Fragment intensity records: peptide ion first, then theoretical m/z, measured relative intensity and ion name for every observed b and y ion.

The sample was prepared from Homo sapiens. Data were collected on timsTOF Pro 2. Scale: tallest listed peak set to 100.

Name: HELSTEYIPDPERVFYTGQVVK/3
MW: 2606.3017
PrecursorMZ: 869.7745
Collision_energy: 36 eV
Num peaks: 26
267.11 100 b(2)
380.19 46 b(3)
430.69 14 b(7)++
467.22 60 b(4)
473.31 32 y(4)
530.33 60 y(5)
568.27 76 b(5)
598.84 14 y(10)++
697.32 12 b(6)
711.89 77 y(12)++
817.93 65 y(14)++
860.38 81 b(7)
874.47 56 y(15)++
941.51 46 y(8)
973.46 27 b(8)
1020.53 71 y(17)++
1071.05 27 y(18)++
1114.57 41 y(19)++
1132.04 43 b(19)++
1171.11 41 y(20)++
1181.57 16 b(20)++
1185.54 12 b(10)
1231.11 59 b(21)++
1235.63 29 y(21)++
1422.77 12 y(12)
1634.85 29 y(14)

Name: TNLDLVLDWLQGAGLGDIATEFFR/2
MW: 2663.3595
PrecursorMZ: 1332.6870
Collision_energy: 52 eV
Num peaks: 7
699.35 18 y(5)
770.38 30 y(6)
998.49 36 y(8)
1183.64 58 b(10)
1225.62 100 y(11)
1481.74 36 y(14)
1594.82 39 y(15)

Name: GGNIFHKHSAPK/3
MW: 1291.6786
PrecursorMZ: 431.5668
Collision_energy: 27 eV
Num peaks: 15
244.17 35 y(2)
315.20 56 y(3)
334.20 48 y(6)++
402.23 14 y(4)
402.73 100 y(7)++
446.23 73 b(8)++
476.26 49 y(8)++
525.27 69 b(10)++
532.80 14 y(9)++
539.29 73 y(5)
618.34 14 y(11)++
626.30 69 b(6)
667.39 86 y(6)
754.40 14 b(7)
804.45 32 y(7)

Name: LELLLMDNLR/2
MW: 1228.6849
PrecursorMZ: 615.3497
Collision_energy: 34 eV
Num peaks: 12
243.13 63 b(2)
288.20 22 y(2)
356.22 54 b(3)
402.25 35 y(3)
469.30 50 b(4)
517.27 67 y(4)
582.39 36 b(5)
648.31 67 y(5)
761.40 100 y(6)
874.48 59 y(7)
987.57 45 y(8)
1116.61 26 y(9)

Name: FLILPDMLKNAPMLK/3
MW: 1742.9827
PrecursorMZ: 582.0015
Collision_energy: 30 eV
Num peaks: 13
260.20 44 y(2)
261.16 48 b(2)
374.24 22 b(3)
488.29 44 y(4)
559.33 24 y(5)
580.81 20 y(10)++
629.34 100 y(11)++
685.88 42 y(12)++
742.42 80 y(13)++
801.47 44 y(7)
1045.59 46 y(9)
1160.62 24 y(10)
1257.67 88 y(11)

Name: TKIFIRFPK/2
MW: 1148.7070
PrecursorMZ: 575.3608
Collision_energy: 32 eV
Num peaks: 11
230.15 30 b(2)
244.17 11 y(2)
343.23 23 b(3)
391.23 10 y(3)
490.30 4 b(4)
547.34 36 y(4)
603.39 23 b(5)
660.42 43 y(5)
759.49 17 b(6)
807.49 100 y(6)
920.57 73 y(7)

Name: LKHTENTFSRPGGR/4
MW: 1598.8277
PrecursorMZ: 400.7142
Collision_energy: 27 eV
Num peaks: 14
242.19 51 b(2)
289.16 40 y(3)
315.18 76 y(6)++
379.25 36 b(3)
386.21 73 y(4)
388.71 63 y(7)++
439.24 100 y(8)++
480.29 58 b(4)
496.26 96 y(9)++
560.78 72 y(10)++
609.34 75 b(5)
611.30 75 y(11)++
656.34 40 b(11)++
776.42 30 y(7)

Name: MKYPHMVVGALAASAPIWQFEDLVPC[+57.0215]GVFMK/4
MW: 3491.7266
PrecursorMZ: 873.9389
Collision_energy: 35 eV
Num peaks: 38
419.70 97 y(7)++
425.22 31 y(3)
469.24 7 y(8)++
524.29 37 y(4)
557.78 16 b(10)++
581.31 27 y(5)
614.32 44 b(11)++
649.84 19 b(12)++
657.32 35 b(5)
685.36 38 b(13)++
728.88 42 b(14)++
741.34 38 y(6)
764.39 42 b(15)++
785.38 24 y(13)++
812.92 33 b(16)++
838.40 100 y(7)
869.46 30 b(17)++
887.43 22 b(7)
934.96 8 y(15)++
937.46 28 y(8)
962.50 55 b(18)++
983.48 14 y(16)++
986.50 15 b(8)
1026.53 30 b(19)++
1050.55 35 y(9)
1098.04 7 y(19)++
1100.07 45 b(20)++
1114.55 18 b(10)
1133.56 17 y(20)++
1165.57 16 y(10)
1222.10 19 b(22)++
1278.64 26 b(23)++
1294.62 33 y(11)
1298.67 8 b(12)
1328.18 35 b(24)++
1441.69 24 y(12)
1456.74 7 b(14)
1527.78 7 b(15)

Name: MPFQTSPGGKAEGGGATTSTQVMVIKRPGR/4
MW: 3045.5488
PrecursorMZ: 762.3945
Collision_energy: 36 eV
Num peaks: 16
243.15 30 y(4)++
376.17 26 b(3)
504.23 15 b(4)
551.77 37 b(11)++
605.28 84 b(5)
616.29 30 b(12)++
686.40 24 y(12)++
692.31 44 b(6)
726.47 53 y(6)
736.92 14 y(13)++
787.45 50 y(14)++
789.36 27 b(7)
822.96 100 y(15)++
956.58 13 y(8)
973.02 29 y(19)++
1008.54 31 y(20)++

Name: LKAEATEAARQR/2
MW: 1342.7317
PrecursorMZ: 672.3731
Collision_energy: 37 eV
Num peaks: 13
313.22 98 b(3)
442.27 27 b(4)
513.30 27 b(5)
530.32 30 y(4)
601.35 100 y(5)
614.35 88 b(6)
730.40 52 y(6)
814.43 73 b(8)
831.44 88 y(7)
885.47 25 b(9)
902.48 27 y(8)
1102.56 35 y(10)
1169.63 73 b(11)

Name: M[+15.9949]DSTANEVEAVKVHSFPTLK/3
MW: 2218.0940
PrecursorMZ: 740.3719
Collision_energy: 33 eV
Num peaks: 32
260.20 11 y(2)
263.07 100 b(2)
350.10 33 b(3)
415.23 65 y(7)++
458.30 24 y(4)
522.19 26 b(5)
528.81 27 y(9)++
605.37 9 y(5)
613.87 55 y(11)++
636.23 18 b(6)
678.39 39 y(12)++
692.40 22 y(6)
695.83 19 b(13)++
727.92 63 y(13)++
764.36 40 b(14)++
807.88 45 b(15)++
829.46 13 y(7)
849.46 25 y(15)++
864.34 39 b(8)
881.41 28 b(16)++
884.98 9 y(16)++
928.53 20 y(8)
935.51 11 y(17)++
979.02 67 y(18)++
980.46 50 b(18)++
993.38 21 b(9)
1036.54 27 y(19)++
1056.62 15 y(9)
1155.69 10 y(10)
1163.49 39 b(11)
1226.73 11 y(11)
1454.84 21 y(13)

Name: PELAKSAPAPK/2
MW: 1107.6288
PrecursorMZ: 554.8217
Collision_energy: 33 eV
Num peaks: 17
227.10 66 b(2)
244.17 66 y(2)
315.20 44 y(3)
340.19 73 b(3)
411.22 16 b(4)
412.26 100 y(4)
483.29 49 y(5)
539.32 15 b(5)
570.32 41 y(6)
626.35 67 b(6)
697.39 29 b(7)
698.42 73 y(7)
769.46 27 y(8)
794.44 13 b(8)
865.48 38 b(9)
882.54 64 y(9)
1011.58 33 y(10)